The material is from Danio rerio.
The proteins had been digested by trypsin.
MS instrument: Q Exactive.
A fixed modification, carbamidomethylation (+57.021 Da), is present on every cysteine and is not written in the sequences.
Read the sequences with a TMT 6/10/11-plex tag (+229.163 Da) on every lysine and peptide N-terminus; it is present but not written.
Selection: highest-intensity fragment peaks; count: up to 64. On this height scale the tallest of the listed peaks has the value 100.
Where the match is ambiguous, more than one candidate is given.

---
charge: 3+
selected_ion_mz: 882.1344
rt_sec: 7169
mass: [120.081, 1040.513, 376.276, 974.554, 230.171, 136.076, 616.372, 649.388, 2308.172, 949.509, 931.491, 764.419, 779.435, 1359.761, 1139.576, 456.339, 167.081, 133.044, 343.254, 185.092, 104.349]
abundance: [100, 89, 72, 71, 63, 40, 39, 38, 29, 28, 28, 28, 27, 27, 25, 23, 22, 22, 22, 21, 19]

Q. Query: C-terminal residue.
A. Lysine [K].

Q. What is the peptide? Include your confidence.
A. LLCYTCVFPSISPLDCLK
Certainty: 99%
Alternative assignments: nothing close

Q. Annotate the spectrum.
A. 376.276 [y1+]; 649.388 [y3+]; 764.419 [y4+]; 974.554 [y6+]; 343.254 [b1+]; 456.339 [b2+]; 616.372 [b3+]; 779.435 [b4+]; 1040.513 [b6+]; 1139.576 [b7+]; 167.081 [internal PS-H2O]; 185.092 [internal PS]; 120.081 [imm. F]; 133.044 [imm. C(cam)]; 136.076 [imm. Y]; 230.171 [tag ion]

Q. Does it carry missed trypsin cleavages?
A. It has none.